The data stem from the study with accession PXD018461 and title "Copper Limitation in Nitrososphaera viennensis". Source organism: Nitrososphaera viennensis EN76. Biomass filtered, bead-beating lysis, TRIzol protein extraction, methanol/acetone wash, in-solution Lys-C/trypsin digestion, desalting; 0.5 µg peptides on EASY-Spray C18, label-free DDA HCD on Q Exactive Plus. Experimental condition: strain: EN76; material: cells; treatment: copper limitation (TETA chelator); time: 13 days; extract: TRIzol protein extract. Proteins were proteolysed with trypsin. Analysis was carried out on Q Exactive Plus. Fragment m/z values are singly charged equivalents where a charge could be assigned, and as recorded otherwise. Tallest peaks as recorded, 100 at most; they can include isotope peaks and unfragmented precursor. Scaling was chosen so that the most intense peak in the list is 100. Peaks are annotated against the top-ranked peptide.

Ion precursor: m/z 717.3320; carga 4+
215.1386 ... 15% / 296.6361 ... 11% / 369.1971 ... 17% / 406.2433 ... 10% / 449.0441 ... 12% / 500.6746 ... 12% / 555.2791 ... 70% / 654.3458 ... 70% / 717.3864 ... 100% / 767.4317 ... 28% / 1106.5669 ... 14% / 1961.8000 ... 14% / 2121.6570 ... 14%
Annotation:
* 369.20 = y3
* 555.28 = y4
* 654.35 = y5
* 767.43 = y6
Proposed peptide: SQDEEHIGHVM(+15.99)KEM(+15.99)DGMIIVWGHR
P(correct): 25%
Not ruled out: SQDEEHIGHVMKEM(+15.99)DGM(+15.99)IIVWGHR 20%; SQDEEHIGHVM(+15.99)KEMDGM(+15.99)IIVWGHR 15%
The peaks do not settle the modification site.